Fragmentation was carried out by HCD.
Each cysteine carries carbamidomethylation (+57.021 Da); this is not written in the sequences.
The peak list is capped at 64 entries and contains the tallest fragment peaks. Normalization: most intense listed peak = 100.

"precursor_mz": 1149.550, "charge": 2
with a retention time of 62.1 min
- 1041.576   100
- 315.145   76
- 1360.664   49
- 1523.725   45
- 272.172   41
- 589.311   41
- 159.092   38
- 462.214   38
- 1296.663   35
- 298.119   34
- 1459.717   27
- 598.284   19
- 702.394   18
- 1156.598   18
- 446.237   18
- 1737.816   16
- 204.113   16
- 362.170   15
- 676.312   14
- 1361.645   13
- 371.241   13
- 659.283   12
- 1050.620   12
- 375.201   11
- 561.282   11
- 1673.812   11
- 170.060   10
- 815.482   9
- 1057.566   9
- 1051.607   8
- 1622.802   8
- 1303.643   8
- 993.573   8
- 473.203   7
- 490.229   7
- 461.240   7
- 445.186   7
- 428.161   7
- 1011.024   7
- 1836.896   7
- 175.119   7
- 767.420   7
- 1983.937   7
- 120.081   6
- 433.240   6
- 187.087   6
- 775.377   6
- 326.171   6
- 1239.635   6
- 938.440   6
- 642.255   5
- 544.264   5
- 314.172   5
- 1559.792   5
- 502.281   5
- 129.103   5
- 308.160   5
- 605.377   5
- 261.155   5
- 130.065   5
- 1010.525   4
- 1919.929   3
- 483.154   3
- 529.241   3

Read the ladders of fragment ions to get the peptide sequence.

The precursor m/z of 1149.550 at charge 2+ translates to a neutral mass of 2297.085 Da.

y ladder, read from the C-terminal end, beginning with water plus a proton (19.018):
y1 175.119: +156.101 = R
y2 272.172: +97.053 = P
y3 371.241: +99.069 = V
y4 502.281: +131.040 = M
y5 589.311: +87.030 = S
y6 702.394: +113.083 = L/I
y7 815.482: +113.088 = L/I
y9 1041.576: +226.094 = a gap consistent with E + P
y10 1156.598: +115.022 = D
y11 1303.643: +147.045 = M(+15.99)
y12 1360.664: +57.021 = G
y13 1523.725: +163.061 = Y
y14 1622.802: +99.077 = V
y15 1737.816: +115.014 = D
y16 1836.896: +99.080 = V
Step from the final y ion to the whole peptide (MH+): 461.20 = residues not identified by this step

b series, read from the N-terminus, beginning at a proton (1.007):
b2 315.145: +314.138 = a gap consistent with Q + W
b3 462.214: +147.069 = F
b4 561.282: +99.068 = V
b5 676.312: +115.030 = D
b6 775.377: +99.065 = V
b7 938.440: +163.063 = Y

What the steps support is [314.138]FVDVYGM[Oxidation]D[226.094]LLSMVPR; they leave the rest open. I and L are not distinguished.

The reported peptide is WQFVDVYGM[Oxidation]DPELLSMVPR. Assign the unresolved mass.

- WQ: calculated 314.138, observed 314.138
- PE: calculated 226.095, observed 226.094
Total: 2297.086 Da calculated, 2297.085 Da from the precursor.

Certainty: 0.99
Annotation:
immonium F	120.081
immonium W	159.092
y1	175.119
y2	272.172
b2-NH3	298.119
int VDV	314.172
b2	315.145
int FVD	362.170
y3	371.241
int QFV	375.201
b3-NH3	445.186
int FVDV	461.240
b3	462.214
int YGM[Oxidation]D	483.154
int QFVD	490.229
y4	502.281
b4	561.282
y5	589.311
b5-NH3	659.283
b5	676.312
y6	702.394
b6	775.377
y7	815.482
b7	938.440
y9	1041.576
y10	1156.598
y11-CH4SO	1239.635
y12-CH4SO	1296.663
y11	1303.643
y12	1360.664
y13-CH4SO	1459.717
y13	1523.725
y14	1622.802
y15-CH4SO	1673.812
y15	1737.816
y16	1836.896
y17	1983.937